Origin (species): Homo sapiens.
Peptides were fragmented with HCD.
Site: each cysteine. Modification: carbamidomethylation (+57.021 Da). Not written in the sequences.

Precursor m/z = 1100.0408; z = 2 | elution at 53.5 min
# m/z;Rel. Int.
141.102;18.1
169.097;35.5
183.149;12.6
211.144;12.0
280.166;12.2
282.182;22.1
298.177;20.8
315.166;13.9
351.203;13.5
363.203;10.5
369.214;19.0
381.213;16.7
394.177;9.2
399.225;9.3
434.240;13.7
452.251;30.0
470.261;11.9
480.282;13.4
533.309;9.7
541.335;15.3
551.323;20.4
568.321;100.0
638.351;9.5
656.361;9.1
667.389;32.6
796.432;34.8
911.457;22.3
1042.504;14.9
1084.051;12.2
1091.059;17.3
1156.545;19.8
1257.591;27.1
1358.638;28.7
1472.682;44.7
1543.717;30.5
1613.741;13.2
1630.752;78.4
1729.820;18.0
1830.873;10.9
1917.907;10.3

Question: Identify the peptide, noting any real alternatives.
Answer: APLSTVSANTTNMDEVPRPQA
How sure: confident, 99%

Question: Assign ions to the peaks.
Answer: 141.102 = a2, 169.097 = b2, 183.149 = internal PL-CO, 211.144 = internal PL, 280.166 = internal PLS-H2O, 282.182 = b3, 298.177 = internal PLS, 315.166 = y3, 351.203 = b4-H2O, 369.214 = b4, 399.225 = internal PLST, 452.251 = b5-H2O, 470.261 = b5, 551.323 = b6-H2O, 568.321 = y5, 638.351 = b7-H2O, 656.361 = b7, 667.389 = y6, 796.432 = y7, 911.457 = y8, 1042.504 = y9, 1156.545 = y10, 1257.591 = y11, 1358.638 = y12, 1472.682 = y13, 1543.717 = y14, 1613.741 = b16-H2O, 1630.752 = y15, 1729.820 = y16, 1830.873 = y17, 1917.907 = y18

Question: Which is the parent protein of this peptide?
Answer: Low density lipoprotein receptor adapter protein 1 (LDLRAP1, Q5SW96), residues 221 to 241.

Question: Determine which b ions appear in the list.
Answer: b2, b3, b4, b5 and b7.